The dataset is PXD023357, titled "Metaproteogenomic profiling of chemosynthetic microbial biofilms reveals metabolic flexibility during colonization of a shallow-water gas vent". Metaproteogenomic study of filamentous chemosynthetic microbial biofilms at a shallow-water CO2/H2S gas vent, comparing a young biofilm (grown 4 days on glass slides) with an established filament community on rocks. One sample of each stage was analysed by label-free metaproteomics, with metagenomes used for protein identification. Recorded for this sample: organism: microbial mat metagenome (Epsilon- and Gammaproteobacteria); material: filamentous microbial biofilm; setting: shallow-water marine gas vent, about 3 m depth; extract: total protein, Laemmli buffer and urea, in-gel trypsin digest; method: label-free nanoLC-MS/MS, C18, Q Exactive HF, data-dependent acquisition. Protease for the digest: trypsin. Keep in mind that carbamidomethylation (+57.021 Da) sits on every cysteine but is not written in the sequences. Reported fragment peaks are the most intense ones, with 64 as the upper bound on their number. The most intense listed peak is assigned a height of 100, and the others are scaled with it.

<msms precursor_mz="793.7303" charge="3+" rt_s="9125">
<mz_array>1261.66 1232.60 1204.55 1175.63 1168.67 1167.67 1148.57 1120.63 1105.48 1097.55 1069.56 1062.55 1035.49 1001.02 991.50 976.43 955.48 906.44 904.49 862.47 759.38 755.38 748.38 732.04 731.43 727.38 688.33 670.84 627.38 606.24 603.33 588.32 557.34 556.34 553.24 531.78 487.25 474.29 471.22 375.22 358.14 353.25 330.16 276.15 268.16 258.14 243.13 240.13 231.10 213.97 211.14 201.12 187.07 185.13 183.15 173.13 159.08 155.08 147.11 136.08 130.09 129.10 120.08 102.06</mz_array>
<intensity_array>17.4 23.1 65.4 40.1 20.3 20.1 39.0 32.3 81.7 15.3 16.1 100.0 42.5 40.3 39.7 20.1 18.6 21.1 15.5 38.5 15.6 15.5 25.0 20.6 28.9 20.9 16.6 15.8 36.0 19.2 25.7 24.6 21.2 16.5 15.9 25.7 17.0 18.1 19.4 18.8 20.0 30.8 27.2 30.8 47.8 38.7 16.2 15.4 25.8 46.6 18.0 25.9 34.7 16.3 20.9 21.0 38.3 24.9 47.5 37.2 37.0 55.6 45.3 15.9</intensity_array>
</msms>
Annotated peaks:
| m/z | ion |
|---|---|
| 147.11 | y1 +K |
| 276.15 | y2 +E |
| 375.22 | y3 +V |
| 474.29 | y4 +V |
| 603.33 | y5 +E |
| 731.43 | y6 +K |
| 862.47 | y7 +M |
| 991.50 | y8 +E |
| 1062.55 | y9 +A |
| 531.78 | y9 2+ |
| 1175.63 | y10 +I |
| 588.32 | y10 2+ |
| 755.38 | y20 3+ |
| 187.07 | b2 +DA |
| 358.14 | b4 +GN |
| 471.22 | b5 +L |
| 976.43 | b9 |
| 1105.48 | b10 +E |
| 553.24 | b10 2+ |
| 1204.55 | b11 +V |
| 129.10 | y1-H2O |
| 130.09 | y1-NH3 |
| 258.14 | y2-H2O |
| 487.25 | y8-H2O 2+ |
| 159.08 | a2 |
| 185.13 | internal-IA |
| 102.06 | imm E |
| 120.08 | imm F |
Best candidate: DAGNLDKFDEVIAEMKEVVEK (firm)
Modified residues: none
Elemental formula: C103H167N25O37S
Cleavages seen: 16 of 20
Measured neutral mass: 2378.169 Da
Residues the ladder does not order: G3-N4, D6-D9